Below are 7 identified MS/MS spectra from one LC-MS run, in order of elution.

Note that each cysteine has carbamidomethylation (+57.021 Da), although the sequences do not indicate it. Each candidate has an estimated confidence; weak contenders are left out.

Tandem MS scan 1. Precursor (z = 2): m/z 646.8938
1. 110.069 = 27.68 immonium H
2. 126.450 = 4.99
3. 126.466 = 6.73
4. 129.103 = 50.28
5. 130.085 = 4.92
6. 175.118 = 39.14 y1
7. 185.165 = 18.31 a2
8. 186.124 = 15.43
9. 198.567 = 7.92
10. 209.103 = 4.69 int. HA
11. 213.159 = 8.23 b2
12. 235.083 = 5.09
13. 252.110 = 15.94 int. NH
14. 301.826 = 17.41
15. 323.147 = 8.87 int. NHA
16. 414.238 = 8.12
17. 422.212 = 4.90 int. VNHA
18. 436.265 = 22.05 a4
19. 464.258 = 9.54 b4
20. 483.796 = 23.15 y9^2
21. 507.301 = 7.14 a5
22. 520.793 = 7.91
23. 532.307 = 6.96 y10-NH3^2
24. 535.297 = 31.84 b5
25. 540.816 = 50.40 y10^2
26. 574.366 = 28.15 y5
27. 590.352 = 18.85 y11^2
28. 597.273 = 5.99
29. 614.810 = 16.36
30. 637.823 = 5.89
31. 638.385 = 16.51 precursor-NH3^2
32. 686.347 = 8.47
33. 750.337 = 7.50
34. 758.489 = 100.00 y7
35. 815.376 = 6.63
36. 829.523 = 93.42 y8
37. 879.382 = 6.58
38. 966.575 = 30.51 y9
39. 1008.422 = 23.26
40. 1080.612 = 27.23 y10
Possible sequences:
  IVNHAIAGTIKR (confidence 0.99)
Molecular formula: C57H101N19O15 | Mass error: +0.5 ppm | From protein: Anthranilate synthase (SMACR_08688, A0A8S8ZG58) | Residues the ladder does not order: I6-A7, G8-K11

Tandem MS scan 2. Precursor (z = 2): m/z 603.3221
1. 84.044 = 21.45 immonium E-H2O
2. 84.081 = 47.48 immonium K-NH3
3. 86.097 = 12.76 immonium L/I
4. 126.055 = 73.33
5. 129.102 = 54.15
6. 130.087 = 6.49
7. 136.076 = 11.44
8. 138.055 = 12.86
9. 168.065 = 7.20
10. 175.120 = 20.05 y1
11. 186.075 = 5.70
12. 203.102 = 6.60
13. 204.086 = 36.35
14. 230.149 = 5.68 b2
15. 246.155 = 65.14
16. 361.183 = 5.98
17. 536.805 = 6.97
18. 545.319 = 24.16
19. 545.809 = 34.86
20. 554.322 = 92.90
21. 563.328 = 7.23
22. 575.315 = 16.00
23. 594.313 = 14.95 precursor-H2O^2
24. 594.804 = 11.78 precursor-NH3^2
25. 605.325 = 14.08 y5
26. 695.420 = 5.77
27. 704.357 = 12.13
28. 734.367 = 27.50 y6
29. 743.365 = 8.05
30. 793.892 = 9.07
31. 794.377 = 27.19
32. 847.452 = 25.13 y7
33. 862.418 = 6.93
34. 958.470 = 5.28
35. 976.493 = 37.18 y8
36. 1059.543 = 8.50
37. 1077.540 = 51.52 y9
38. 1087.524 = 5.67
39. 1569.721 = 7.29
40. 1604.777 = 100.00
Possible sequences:
  KTEIESLTER (confidence 0.99)
Molecular formula: C50H88N14O20 | Mass error: -0.2 ppm | From protein: GRIP domain-containing protein (SMACR_06837, A0A8S8ZL06) | Residues the ladder does not order: S6-E9

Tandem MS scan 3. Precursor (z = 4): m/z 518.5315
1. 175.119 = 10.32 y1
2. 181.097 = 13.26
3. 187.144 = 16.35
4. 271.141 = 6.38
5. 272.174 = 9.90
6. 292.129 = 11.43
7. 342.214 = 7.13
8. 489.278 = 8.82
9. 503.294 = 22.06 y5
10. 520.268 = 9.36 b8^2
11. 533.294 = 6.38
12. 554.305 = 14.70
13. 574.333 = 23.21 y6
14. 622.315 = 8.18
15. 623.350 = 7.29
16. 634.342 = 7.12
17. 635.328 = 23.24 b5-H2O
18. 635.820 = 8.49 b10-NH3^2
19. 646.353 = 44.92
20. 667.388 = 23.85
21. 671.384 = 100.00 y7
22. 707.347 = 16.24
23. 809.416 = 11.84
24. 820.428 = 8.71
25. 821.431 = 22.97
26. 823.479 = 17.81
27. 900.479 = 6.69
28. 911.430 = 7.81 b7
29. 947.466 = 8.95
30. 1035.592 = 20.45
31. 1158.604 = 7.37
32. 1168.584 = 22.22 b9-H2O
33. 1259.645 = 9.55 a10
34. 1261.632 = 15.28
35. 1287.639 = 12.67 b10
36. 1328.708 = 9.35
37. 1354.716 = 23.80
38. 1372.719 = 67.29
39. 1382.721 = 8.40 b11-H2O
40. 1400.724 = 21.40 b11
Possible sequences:
  RRPENEEKFTIPAGTLGR (confidence 0.90)
Molecular formula: C89H147N29O28 | Mass error: -0.1 ppm | From protein: Nucleoporin NUP188 (SMACR_02230, A0A8S8ZMT2) | Residues the ladder does not order: R1-E7, F9-T10, G14-G17

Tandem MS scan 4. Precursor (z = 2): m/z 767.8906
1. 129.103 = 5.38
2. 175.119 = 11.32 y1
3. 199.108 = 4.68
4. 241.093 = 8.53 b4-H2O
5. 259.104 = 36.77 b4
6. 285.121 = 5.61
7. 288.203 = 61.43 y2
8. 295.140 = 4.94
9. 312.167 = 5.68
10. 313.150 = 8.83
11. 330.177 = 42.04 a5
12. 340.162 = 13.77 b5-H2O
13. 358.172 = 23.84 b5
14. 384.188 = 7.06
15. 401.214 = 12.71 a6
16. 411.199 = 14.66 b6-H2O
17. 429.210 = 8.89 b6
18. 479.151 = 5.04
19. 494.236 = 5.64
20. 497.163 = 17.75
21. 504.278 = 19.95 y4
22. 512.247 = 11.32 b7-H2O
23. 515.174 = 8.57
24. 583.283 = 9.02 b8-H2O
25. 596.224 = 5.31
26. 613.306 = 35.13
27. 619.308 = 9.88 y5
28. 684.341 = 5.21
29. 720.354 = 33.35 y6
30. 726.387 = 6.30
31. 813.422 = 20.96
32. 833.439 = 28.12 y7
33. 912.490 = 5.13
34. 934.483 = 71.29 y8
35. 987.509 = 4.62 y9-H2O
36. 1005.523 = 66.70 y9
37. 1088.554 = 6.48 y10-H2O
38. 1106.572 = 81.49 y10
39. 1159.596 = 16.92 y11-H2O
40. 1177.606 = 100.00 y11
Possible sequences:
  SGGGVATATITDTDIR (confidence 0.99)
Molecular formula: C62H107N19O26 | Mass error: +2.1 ppm | From protein: DNA replication licensing factor MCM3 (SMACR_01848, A0A8S9A313) | Residues the ladder does not order: S1-G4, T13-D14

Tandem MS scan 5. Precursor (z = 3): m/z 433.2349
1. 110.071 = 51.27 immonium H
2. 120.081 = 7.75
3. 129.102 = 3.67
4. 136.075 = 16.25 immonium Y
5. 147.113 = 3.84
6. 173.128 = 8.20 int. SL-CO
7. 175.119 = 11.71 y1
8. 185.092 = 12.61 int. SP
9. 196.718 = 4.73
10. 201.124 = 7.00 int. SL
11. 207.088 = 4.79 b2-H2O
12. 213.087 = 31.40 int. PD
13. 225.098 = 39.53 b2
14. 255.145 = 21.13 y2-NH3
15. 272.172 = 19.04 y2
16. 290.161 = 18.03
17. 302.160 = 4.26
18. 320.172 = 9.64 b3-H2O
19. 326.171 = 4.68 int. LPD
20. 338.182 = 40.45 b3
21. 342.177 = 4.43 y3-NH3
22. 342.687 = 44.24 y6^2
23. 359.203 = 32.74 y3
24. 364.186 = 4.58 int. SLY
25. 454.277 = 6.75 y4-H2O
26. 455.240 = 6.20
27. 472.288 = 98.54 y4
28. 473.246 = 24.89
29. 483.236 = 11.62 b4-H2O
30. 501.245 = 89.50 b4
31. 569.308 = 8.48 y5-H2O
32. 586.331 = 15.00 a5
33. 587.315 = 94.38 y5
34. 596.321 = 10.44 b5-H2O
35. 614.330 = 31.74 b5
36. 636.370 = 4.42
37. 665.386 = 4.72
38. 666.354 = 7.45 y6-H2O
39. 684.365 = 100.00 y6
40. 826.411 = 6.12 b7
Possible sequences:
  HSLYLPDLSPR (confidence 0.99)
Molecular formula: C59H92N16O17 | Mass error: +0.2 ppm | From protein: Protein arginine methyltransferase NDUFAF7 (SMACR_02243, A0A8S8ZHP6) | Residues the ladder does not order: H1-S2

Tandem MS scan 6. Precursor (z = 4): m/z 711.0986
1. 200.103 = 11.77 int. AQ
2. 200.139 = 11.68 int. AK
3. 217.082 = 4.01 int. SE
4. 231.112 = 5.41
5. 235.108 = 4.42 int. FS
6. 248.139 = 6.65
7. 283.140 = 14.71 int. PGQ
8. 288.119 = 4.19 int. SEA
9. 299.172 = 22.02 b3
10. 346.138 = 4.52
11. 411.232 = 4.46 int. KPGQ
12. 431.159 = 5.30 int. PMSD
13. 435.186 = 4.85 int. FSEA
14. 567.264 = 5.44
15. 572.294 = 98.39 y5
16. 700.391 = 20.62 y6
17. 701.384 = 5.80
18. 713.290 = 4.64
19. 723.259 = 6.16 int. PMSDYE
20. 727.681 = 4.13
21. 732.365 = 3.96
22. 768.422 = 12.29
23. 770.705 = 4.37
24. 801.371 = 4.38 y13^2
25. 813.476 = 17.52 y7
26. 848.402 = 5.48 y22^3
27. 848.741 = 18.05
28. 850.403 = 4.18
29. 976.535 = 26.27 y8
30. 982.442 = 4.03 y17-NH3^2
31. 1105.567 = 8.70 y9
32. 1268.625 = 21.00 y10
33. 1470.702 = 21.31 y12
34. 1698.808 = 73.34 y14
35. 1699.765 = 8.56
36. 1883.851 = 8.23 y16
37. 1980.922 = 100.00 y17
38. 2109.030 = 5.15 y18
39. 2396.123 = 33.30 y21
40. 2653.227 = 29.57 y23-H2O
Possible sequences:
  VAQFSEAKPGQPMSDYEYLKPWGGR (confidence 0.99)
Molecular formula: C129H189N33O38S | Mass error: +2.1 ppm | From protein: Uncharacterized protein (SMACR_05036, A0A8S9A7V3) | Residues the ladder does not order: V1-Q3, S5-A7, G10-Q11, S14-D15, P21-R25

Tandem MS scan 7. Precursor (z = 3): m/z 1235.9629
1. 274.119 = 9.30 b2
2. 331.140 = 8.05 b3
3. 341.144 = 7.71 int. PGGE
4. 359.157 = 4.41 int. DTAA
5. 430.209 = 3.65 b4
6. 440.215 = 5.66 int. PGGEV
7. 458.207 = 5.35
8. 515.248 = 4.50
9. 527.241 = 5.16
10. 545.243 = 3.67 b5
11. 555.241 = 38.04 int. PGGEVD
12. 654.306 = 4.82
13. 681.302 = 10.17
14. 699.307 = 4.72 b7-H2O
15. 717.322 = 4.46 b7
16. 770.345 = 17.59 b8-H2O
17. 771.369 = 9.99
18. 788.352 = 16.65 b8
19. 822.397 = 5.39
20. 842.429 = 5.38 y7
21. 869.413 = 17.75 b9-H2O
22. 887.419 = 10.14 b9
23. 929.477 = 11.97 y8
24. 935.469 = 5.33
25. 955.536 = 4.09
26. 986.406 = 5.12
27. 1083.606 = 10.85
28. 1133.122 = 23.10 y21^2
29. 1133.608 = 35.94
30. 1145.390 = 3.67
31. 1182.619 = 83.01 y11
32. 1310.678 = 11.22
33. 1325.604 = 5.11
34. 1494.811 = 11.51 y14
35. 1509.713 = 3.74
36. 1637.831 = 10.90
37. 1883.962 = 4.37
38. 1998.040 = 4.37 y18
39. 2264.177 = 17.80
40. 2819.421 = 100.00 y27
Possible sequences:
  SWGVDTAAVPGGEVDPGLLQFDALKPGVSITNFGYK (confidence 0.90)
Molecular formula: C170H257N41O52 | Mass error: -1.6 ppm | From protein: Large ribosomal subunit protein mL44 (SMACR_00917, A0A8S8ZWU2) | Residues the ladder does not order: S1-W2, T6-A7, P10-D15, P16-L18, L19-D22, A23-K25, P26-V28, I30-K36

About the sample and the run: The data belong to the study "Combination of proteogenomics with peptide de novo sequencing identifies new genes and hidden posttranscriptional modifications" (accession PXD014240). Derived from Sordaria macrospora. Recorded for this sample: strain: R19027 (wild type); genotype: wild type; genome: PRJNA391581; material: mycelium; time: 7 days; medium: BMM liquid medium; method: trypsin digestion, pH 8. Protein cleavage by trypsin.